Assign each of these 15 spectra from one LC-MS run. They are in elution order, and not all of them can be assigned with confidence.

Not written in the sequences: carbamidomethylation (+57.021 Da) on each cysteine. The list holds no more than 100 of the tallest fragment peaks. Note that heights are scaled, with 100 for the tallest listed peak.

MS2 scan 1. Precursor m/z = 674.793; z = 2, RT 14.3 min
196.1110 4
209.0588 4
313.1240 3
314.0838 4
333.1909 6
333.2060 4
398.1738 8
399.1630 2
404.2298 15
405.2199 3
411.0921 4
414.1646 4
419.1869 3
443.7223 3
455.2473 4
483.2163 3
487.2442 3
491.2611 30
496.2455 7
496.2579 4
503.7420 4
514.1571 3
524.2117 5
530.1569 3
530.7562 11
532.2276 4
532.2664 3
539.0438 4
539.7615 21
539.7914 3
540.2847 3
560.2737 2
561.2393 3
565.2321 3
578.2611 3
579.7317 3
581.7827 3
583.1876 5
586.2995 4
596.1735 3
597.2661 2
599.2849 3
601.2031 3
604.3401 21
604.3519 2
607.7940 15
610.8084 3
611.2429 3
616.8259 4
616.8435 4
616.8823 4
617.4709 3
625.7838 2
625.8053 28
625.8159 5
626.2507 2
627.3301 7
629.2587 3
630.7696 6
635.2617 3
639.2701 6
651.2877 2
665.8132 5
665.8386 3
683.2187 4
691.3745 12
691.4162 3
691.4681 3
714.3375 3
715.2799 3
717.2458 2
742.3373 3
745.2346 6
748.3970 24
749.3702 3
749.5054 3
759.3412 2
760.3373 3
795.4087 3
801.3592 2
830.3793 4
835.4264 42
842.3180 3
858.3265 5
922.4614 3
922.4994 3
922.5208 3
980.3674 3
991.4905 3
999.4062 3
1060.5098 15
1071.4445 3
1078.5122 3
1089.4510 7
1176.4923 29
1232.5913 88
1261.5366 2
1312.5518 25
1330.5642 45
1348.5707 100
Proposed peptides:
- ATSS[Phospho]SSGSLSATGR (probable)
- ATSSS[Phospho]SGSLSATGR (unlikely)
Identified fragments (top candidate): y3 = 333.1909, y4 = 404.2298, y5 = 491.2611, y6 = 604.3401, y7 = 691.3745, y8 = 748.3970, y9 = 835.4264, y10 = 922.4614, y11 = 1089.4510, y12 = 1176.4923, y13++ = 639.2701, b5 = 514.1571, b8 = 745.2346, b9 = 858.3265, y11-H3PO4 = 991.4905, y11-H2O = 1071.4445, y11-H3PO4++ = 496.2455, y12-H3PO4 = 1078.5122, y12-H3PO4++ = 539.7615, y12-H2O++ = 579.7317, y13-NH3++ = 630.7696, b6-H2O = 583.1876, b9-H3PO4 = 760.3373, a8 = 717.2458, prec-H3PO4++ = 625.8053, prec = 1348.5707

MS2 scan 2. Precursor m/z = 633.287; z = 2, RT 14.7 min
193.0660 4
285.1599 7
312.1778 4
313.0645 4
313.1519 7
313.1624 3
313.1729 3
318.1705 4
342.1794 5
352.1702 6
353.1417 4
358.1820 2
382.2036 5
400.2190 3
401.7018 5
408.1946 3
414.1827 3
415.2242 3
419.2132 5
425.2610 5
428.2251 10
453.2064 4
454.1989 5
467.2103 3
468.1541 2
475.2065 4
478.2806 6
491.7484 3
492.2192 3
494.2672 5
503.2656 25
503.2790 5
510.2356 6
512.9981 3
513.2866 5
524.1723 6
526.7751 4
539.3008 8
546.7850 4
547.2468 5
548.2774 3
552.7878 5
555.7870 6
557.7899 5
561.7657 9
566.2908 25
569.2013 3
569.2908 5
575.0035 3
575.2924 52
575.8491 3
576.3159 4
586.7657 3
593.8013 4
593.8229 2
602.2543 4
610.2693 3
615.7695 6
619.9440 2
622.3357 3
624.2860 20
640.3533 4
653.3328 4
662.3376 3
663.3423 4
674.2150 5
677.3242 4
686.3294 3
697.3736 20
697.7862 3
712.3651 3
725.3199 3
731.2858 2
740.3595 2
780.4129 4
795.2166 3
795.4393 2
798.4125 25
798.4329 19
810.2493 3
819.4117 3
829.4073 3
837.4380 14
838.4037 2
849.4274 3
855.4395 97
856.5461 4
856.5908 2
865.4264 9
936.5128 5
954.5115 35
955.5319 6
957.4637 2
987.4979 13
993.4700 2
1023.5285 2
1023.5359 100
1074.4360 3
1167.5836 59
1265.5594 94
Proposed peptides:
- GSS[Phospho]VGTGTNLHR (possible)
- GS[Phospho]SVGTGTNLHR (unlikely)
Identified fragments (top candidate): y2 = 312.1778, y3 = 425.2610, y4 = 539.3008, y5 = 640.3533, y6 = 697.3736, y7 = 798.4125, y8 = 855.4395, y8++ = 428.2251, y9 = 954.5115, b5 = 468.1541, b6 = 569.2013, y5-H2O = 622.3357, y7-H2O = 780.4129, y8-H2O = 837.4380, y9-H2O = 936.5128, y10-H3PO4 = 1023.5359, y11-H3PO4++ = 555.7870, b4-H3PO4 = 313.1519, b11-H3PO4 = 993.4700, b11-NH3 = 1074.4360, prec-H2O++ = 624.2860, prec = 1265.5594

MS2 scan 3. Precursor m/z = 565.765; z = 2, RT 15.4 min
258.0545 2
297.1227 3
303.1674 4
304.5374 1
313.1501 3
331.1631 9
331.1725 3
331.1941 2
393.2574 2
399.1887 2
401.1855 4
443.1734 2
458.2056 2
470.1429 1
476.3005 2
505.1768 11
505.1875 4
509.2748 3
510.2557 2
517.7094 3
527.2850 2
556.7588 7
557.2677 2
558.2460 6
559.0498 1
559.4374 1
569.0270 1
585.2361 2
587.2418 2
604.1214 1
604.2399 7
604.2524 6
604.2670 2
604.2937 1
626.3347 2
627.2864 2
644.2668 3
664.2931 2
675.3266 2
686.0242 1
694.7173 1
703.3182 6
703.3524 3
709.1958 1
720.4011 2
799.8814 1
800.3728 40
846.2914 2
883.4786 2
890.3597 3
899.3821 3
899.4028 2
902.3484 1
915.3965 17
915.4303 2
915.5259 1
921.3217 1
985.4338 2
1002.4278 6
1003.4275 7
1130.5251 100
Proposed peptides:
- KSDPVVSY[Phospho]R (confident)
Identified fragments: y3 = 505.1768, y4 = 604.2524, y5 = 703.3182, y6 = 800.3728, y7 = 915.3965, y7++ = 458.2056, y8 = 1002.4278, b3 = 331.1631, b5 = 527.2850, b3-H2O = 313.1501, b5-H2O = 509.2748, b5-NH3 = 510.2557, a3 = 303.1674, prec-H2O++ = 556.7588, prec = 1130.5251, int(SDPV) = 399.1887, y8 13C = 1003.4275

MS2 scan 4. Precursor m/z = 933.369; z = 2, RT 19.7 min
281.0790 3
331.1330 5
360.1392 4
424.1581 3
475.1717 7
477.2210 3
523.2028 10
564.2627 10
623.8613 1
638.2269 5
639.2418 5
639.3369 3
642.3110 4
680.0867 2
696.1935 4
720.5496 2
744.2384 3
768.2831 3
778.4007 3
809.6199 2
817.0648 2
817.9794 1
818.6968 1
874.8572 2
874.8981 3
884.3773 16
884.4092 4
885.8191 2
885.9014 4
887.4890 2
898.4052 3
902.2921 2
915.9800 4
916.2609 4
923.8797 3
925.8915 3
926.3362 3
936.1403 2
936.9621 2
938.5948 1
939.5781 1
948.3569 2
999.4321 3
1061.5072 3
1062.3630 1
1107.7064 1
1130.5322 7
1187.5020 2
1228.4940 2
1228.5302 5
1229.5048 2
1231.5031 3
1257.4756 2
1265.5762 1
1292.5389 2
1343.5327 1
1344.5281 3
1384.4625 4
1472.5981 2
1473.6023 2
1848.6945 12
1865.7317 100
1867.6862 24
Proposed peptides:
- YTEEDPS[Phospho]GETLSSENK (probable)
- YTEEDPSGET[Phospho]LSSENK (unlikely)
Identified fragments (top candidate): y4 = 477.2210, y5 = 564.2627, y7 = 778.4007, y11 = 1228.4940, y12 = 1343.5327, y13 = 1472.5981, b4 = 523.2028, b5 = 638.2269, b7 = 902.2921, y11-H3PO4 = 1130.5322, prec-H3PO4++ = 884.3773, prec = 1865.7317, y11 13C = 1229.5048, y13 13C = 1473.6023

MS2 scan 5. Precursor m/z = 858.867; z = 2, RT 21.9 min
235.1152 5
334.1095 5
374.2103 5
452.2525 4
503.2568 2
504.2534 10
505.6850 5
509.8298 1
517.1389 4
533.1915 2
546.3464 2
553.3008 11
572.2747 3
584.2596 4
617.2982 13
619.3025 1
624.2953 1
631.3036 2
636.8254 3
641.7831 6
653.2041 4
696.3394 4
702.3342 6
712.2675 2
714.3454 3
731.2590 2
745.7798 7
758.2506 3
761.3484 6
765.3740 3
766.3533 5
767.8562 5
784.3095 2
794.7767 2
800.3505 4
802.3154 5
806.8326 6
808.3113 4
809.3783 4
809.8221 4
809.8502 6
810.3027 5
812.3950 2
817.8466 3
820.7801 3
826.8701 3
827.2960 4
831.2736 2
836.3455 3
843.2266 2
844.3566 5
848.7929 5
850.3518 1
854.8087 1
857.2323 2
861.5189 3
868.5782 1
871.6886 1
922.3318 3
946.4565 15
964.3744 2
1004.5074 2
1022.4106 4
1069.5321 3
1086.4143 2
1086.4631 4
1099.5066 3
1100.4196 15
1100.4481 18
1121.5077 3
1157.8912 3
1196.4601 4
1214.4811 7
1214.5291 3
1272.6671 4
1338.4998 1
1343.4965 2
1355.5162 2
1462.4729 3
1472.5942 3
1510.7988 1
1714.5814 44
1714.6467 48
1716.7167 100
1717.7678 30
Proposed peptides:
- LLM[Oxidation]ENPY[Phospho]EGPDSQK (probable)
Identified fragments: y6 = 631.3036, y9 = 1100.4196, y10 = 1214.4811, y11 = 1343.4965, y12++ = 745.7798, y13++ = 802.3154, b3 = 374.2103, b4 = 503.2568, b5 = 617.2982, b6 = 714.3454, b8 = 1086.4143, b11 = 1355.5162, y10-H2O = 1196.4601, b6-H2O = 696.3394, b11-NH3 = 1338.4998, prec-NH3++ = 850.3518, prec = 1716.7167

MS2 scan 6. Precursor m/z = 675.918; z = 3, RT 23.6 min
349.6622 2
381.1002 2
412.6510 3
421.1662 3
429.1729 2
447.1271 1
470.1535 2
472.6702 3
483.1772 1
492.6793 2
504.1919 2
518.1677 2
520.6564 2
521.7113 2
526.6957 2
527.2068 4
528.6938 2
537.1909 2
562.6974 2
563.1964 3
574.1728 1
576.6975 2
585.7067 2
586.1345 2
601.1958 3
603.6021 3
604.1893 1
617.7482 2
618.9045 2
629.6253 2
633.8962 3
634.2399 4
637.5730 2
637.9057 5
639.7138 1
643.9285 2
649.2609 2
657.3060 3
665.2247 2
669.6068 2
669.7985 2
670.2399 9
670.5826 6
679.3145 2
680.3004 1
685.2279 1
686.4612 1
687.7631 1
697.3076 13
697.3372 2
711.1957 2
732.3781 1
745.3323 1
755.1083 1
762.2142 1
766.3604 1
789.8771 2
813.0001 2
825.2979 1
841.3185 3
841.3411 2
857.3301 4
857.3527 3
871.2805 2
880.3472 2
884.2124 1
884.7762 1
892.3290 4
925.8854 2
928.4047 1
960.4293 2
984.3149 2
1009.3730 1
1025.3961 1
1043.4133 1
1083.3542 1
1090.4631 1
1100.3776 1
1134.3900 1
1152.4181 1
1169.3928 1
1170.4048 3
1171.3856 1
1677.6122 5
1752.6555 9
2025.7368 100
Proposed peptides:
- DGTGHY[Phospho]LCNACGLY[Phospho]HK (probable)
Identified fragments: y3 = 527.2068, y5 = 697.3076, y6 = 857.3301, y6++ = 429.1729, y8++ = 521.7113, y13 = 1752.6555, y15+++ = 637.5730, b7++ = 412.6510, b8 = 984.3149, b10 = 1169.3928, b11++ = 665.2247, y8-NH3 = 1025.3961, b10-NH3++ = 576.6975, b12-NH3++ = 685.2279, prec-NH3+++ = 670.2399, prec = 2025.7368, y15+++ 13C = 637.9057

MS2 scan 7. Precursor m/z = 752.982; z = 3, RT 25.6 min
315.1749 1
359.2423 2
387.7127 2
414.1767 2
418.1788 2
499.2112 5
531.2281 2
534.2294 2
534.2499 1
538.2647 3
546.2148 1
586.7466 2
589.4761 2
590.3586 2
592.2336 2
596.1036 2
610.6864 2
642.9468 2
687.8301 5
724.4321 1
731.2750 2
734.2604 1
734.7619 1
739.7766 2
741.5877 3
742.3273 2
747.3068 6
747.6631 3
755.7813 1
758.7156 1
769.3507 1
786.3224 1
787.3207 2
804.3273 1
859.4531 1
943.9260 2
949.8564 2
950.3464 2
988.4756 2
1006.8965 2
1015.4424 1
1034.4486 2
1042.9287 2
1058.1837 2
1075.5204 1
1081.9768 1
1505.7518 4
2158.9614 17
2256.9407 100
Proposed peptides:
- RDQMEGSPNS[Phospho]SESFEHIAR (likely)
- RDQMEGS[Phospho]PNSSESFEHIAR (unlikely)
Identified fragments (top candidate): y3 = 359.2423, y7 = 859.4531, y8 = 988.4756, y9 = 1075.5204, y9++ = 538.2647, b4 = 531.2281, b7 = 804.3273, b9 = 1015.4424, b16++ = 949.8564, b7-H2O = 786.3224, b9-H2O++ = 499.2112, b13-H2O++ = 734.2604, b13-NH3++ = 734.7619, prec-NH3+++ = 747.3068, prec = 2256.9407

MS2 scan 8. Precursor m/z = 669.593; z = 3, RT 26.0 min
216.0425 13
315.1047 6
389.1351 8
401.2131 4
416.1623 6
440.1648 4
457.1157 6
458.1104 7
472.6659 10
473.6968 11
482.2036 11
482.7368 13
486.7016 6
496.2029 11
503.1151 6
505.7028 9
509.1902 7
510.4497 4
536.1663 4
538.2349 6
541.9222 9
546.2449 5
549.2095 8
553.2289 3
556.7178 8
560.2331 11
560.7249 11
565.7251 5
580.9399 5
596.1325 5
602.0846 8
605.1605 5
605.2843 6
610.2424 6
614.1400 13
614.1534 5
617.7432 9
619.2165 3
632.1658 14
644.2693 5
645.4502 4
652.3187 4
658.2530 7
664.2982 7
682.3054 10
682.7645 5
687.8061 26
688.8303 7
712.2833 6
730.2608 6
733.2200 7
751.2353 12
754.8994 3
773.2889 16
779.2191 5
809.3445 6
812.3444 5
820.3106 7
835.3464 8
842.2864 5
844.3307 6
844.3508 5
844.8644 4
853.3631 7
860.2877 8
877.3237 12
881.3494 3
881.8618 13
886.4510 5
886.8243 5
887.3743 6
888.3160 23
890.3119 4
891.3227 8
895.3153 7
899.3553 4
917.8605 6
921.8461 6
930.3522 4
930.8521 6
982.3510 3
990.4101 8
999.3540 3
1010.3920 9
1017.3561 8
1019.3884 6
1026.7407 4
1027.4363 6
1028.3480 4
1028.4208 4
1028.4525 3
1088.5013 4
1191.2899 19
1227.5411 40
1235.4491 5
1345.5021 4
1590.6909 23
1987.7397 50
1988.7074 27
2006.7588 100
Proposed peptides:
- FSY[Phospho]RENLEDEY[Phospho]EPR (confident)
Identified fragments: y3 = 401.2131, y5 = 773.2889, y6 = 888.3160, y7 = 1017.3561, y7++ = 509.1902, y8++ = 565.7251, y12++ = 886.8243, y13++ = 930.3522, b6 = 877.3237, b7 = 990.4101, b8++ = 560.2331, b9++ = 617.7432, y7-H2O = 999.3540, y8-H2O++ = 556.7178, y13-NH3++ = 921.8461, b6-NH3 = 860.2877, b7-H2O++ = 486.7016, b10-H2O = 1345.5021, prec = 2006.7588, Imm-Y(ph) = 216.0425, y13++ 13C = 930.8521

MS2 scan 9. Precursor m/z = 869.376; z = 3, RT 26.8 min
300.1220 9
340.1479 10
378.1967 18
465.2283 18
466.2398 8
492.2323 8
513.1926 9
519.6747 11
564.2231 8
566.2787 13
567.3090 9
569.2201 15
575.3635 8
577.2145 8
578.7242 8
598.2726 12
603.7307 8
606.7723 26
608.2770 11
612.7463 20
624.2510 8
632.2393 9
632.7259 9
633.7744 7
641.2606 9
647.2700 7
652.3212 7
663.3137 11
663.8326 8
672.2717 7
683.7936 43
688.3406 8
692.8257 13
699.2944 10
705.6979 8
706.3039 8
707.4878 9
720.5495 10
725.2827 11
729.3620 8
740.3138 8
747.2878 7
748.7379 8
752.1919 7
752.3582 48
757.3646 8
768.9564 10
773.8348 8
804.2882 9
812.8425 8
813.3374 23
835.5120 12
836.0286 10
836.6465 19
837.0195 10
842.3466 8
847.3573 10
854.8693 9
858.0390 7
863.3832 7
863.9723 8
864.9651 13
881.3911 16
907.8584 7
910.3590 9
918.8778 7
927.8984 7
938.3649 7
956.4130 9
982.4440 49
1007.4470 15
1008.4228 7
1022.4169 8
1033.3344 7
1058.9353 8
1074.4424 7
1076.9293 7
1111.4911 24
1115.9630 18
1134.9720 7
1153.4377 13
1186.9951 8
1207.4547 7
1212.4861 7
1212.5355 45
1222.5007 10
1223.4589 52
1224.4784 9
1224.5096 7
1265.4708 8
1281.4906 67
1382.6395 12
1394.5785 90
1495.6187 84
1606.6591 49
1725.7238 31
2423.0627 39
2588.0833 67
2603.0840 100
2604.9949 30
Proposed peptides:
- VEHNQSY[Phospho]SQAGITETEWTSGSSK (confident)
Identified fragments: y4 = 378.1967, y5 = 465.2283, y6 = 566.2787, y7 = 752.3582, y8 = 881.3911, y9 = 982.4440, y10 = 1111.4911, y11 = 1212.5355, y11++ = 606.7723, y12++ = 663.3137, y13 = 1382.6395, y17++ = 956.4130, b5 = 608.2770, b8++ = 513.1926, b9 = 1153.4377, b9++ = 577.2145, b10 = 1224.4784, b10++ = 612.7463, b11 = 1281.4906, b11++ = 641.2606, b12 = 1394.5785, b13 = 1495.6187, b14++ = 812.8425, b15 = 1725.7238, b16++ = 927.8984, b21++ = 1186.9951, b10-NH3 = 1207.4547, b10-H2O++ = 603.7307, b11-H2O++ = 632.2393, b11-NH3++ = 632.7259, b14-H2O = 1606.6591, b16-H2O++ = 918.8778, b20-NH3++ = 1134.9720, prec-H2O+++ = 863.3832

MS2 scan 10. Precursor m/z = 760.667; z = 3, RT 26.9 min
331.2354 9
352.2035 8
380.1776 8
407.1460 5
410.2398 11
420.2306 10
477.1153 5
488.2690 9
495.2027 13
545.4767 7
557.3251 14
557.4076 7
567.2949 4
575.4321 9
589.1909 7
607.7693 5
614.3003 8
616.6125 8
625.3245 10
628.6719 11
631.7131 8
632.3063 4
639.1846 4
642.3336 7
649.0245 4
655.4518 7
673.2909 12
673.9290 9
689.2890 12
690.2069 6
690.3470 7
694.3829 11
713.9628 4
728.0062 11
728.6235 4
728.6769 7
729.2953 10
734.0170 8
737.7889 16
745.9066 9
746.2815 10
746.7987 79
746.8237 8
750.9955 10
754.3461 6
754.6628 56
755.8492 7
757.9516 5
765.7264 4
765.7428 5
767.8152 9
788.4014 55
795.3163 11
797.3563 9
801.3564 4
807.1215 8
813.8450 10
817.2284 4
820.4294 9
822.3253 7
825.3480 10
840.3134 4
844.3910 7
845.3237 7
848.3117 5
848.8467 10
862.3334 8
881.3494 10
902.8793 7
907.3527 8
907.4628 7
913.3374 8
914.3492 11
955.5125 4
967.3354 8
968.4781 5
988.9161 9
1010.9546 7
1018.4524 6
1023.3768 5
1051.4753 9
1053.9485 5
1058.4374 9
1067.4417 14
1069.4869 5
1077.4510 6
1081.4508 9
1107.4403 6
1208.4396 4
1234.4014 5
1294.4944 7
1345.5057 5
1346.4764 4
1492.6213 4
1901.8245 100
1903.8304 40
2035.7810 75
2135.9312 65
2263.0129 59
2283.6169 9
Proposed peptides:
- GSPHPGVGVPTY[Phospho]Y[Phospho]NHPEALK (confident)
Identified fragments: y3 = 331.2354, y5 = 557.3251, y6 = 694.3829, y8 = 1051.4753, y9 = 1294.4944, y11++ = 746.7987, y15++ = 902.8793, y16 = 1901.8245, y18 = 2135.9312, b7 = 632.3063, b9 = 788.4014, b15++ = 862.3334, b19++ = 1067.4417, y11-H2O++ = 737.7889, y17-H2O++ = 1010.9546, b7-H2O = 614.3003, b11-H2O = 968.4781, b19-H2O++ = 1058.4374, prec-H3PO4+++ = 728.0062, prec-H2O+++ = 754.6628, int(PGVGV) = 410.2398

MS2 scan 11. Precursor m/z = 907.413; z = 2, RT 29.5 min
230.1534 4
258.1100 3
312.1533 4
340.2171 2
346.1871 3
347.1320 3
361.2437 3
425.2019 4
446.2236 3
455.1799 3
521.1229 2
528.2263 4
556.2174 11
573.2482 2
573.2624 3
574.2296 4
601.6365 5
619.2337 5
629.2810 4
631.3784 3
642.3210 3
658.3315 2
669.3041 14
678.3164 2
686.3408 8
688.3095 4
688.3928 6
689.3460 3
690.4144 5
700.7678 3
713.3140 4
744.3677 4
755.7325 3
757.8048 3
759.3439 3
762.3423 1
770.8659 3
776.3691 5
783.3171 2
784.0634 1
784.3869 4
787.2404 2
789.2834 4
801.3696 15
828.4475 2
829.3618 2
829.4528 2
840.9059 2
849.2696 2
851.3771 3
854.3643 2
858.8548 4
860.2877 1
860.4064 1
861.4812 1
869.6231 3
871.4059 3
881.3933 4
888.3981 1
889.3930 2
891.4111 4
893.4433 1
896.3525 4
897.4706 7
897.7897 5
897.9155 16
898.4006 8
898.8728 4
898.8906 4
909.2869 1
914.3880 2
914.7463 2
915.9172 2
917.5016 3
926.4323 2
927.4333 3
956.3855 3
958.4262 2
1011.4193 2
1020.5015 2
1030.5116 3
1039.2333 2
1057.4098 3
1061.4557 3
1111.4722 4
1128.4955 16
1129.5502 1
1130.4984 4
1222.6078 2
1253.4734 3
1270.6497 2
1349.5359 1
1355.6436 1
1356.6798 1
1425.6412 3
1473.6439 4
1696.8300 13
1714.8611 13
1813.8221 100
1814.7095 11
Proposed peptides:
- LSEENIDSS[Phospho]AGNGVLTK (confident)
Identified fragments: y3 = 361.2437, y6 = 631.3784, y7 = 688.3928, y9 = 926.4323, y11 = 1128.4955, y13 = 1355.6436, y13++ = 678.3164, b5 = 573.2482, b6 = 686.3408, b7 = 801.3696, b8 = 888.3981, y2-H2O = 230.1534, y9-H3PO4 = 828.4475, y11-H3PO4 = 1030.5116, y11-NH3 = 1111.4722, b3-H2O = 312.1533, b5-NH3 = 556.2174, b6-NH3 = 669.3041, a8 = 860.4064, prec-H2O++ = 898.4006, prec-NH3++ = 898.8906, prec = 1813.8221, y9-H3PO4 13C = 829.4528

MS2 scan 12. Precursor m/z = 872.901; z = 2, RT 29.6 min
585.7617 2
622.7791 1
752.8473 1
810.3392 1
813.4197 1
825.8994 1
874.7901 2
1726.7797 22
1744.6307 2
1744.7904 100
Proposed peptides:
- EREEATY[Phospho]LLEQQR (possible)
- EREEAT[Phospho]YLLEQQR (unlikely)
Identified fragments (top candidate): prec = 1744.7904

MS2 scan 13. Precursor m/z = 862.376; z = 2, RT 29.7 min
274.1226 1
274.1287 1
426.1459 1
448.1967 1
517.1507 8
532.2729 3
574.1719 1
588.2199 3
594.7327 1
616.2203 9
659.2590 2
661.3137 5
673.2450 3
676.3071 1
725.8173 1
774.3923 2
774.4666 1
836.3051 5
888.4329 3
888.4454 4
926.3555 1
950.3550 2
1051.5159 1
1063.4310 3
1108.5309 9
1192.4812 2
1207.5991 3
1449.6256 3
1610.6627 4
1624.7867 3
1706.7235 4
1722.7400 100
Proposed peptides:
- LCY[Phospho]VGYNIEQEQK (confident)
Identified fragments: y4 = 532.2729, y5 = 661.3137, y6 = 774.3923, y7 = 888.4454, y8 = 1051.5159, y9 = 1108.5309, y10 = 1207.5991, y11++ = 725.8173, y12 = 1610.6627, b2 = 274.1226, b3 = 517.1507, b4 = 616.2203, b5 = 673.2450, b6 = 836.3051, b7 = 950.3550, b8 = 1063.4310, b9 = 1192.4812

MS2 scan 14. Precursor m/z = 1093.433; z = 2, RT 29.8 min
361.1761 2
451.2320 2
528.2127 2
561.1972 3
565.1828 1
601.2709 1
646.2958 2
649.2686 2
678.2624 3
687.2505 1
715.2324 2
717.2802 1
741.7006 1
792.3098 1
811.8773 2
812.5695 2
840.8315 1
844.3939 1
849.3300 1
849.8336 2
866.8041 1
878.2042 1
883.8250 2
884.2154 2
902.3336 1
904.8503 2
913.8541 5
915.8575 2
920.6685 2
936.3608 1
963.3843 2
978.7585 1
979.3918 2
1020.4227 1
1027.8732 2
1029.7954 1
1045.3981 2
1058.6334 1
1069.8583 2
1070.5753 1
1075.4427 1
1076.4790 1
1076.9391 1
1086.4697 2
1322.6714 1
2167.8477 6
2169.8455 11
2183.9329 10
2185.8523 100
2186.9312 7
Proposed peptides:
- EMVEGMGGTQS[Phospho]EQYQEFR (possible)
- EMVEGMGGT[Phospho]QSEQYQEFR (unlikely)
- EMVEGMGGTQSEQY[Phospho]QEFR (unlikely)
Identified fragments (top candidate): y3 = 451.2320, y14++ = 849.3300, y15++ = 913.8541, y16++ = 963.3843, b10 = 1020.4227, y14-NH3++ = 840.8315, y15-H2O++ = 904.8503, b5-H2O = 528.2127, prec = 2185.8523, y14++ 13C = 849.8336

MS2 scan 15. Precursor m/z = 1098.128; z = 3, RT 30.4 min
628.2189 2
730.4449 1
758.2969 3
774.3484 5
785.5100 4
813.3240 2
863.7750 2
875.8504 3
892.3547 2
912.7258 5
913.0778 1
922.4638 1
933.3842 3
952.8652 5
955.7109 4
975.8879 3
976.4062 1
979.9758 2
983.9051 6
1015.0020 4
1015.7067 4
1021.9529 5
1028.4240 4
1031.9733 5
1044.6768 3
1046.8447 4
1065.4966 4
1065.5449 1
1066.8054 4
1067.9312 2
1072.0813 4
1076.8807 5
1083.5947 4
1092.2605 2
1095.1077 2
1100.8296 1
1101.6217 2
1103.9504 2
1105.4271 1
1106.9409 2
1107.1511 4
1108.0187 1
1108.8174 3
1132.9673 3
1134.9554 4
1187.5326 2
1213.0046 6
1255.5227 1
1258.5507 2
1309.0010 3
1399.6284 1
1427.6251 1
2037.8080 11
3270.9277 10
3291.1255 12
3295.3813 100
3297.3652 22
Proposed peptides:
- GARPPAAGPGGDEDEDEEDTAPESALDTS[Phospho]LDK (unlikely)
- GARPPAAGPGGDEDEDEEDTAPESALDT[Phospho]SLDK (unlikely)
- GARPPAAGPGGDEDEDEEDTAPES[Phospho]ALDTSLDK (unlikely)
Identified fragments (top candidate): y6 = 758.2969, y11 = 1255.5227, y13 = 1427.6251, b18++ = 875.8504, b19++ = 933.3842, b20++ = 983.9051, b21 = 2037.8080, b22++ = 1067.9312, y16-NH3++ = 892.3547

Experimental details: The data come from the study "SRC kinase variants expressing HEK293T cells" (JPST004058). Material from Homo sapiens was analysed. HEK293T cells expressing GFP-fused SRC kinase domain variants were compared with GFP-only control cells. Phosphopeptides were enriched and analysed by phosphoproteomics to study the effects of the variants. The sample: strain: HEK293T; material: cell lysate; extract: TiO2 phosphopeptide enrichment. The protease here was trypsin.